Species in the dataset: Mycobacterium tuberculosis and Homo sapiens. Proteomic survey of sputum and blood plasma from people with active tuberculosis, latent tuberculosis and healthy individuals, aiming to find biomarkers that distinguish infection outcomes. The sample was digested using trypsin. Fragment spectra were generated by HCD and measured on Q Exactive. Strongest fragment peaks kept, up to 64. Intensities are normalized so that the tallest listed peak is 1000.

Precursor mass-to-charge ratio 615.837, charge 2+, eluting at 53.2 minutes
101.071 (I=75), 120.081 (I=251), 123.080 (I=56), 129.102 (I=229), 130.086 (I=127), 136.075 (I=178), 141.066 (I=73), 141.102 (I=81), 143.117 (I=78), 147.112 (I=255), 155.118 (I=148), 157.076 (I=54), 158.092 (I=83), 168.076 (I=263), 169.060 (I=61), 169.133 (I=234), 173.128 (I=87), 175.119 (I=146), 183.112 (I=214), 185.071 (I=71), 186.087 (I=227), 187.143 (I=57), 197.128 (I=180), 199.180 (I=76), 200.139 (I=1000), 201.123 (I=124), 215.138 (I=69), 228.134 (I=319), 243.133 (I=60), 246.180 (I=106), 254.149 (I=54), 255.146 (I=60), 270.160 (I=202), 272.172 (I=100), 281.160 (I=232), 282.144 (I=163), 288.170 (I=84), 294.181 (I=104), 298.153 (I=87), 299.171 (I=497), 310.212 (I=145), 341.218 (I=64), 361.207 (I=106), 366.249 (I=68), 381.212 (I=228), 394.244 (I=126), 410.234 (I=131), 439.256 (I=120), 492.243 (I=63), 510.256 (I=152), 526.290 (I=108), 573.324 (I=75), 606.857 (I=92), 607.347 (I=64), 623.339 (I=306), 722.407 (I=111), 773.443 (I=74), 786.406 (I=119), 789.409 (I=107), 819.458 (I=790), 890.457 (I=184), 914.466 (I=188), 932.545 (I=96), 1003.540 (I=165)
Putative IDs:
  NILTSNNIDVK: 0.99
Calculated mass: 1229.6616 Da
Matched intensity: 26%
Backbone bonds with an ion: 6 of 10
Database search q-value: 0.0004
Protein: Apolipoprotein D (APOD, P05090)
Protein positions: 165-175
Species: Homo sapiens
Identified fragments: [(200.139, "a2+"), (228.134, "b2+"), (147.112, "y1+"), (129.102, "y1-H2O+"), (890.457, "y8+"), (1003.540, "y9+"), (130.086, "y1-NH3+"), (789.409, "y7+"), (246.180, "y2+"), (361.207, "y3+"), (341.218, "b3+")]
Apparently also in the isolation window: QGLLPVLESFK (2+), giving b2+ 186.087, y2+ 294.181, b3+ 299.171, y3+ 381.212, y4+ 510.256, y5+ 623.339, y6+ 722.407, y7+ 819.458, y8+ 932.545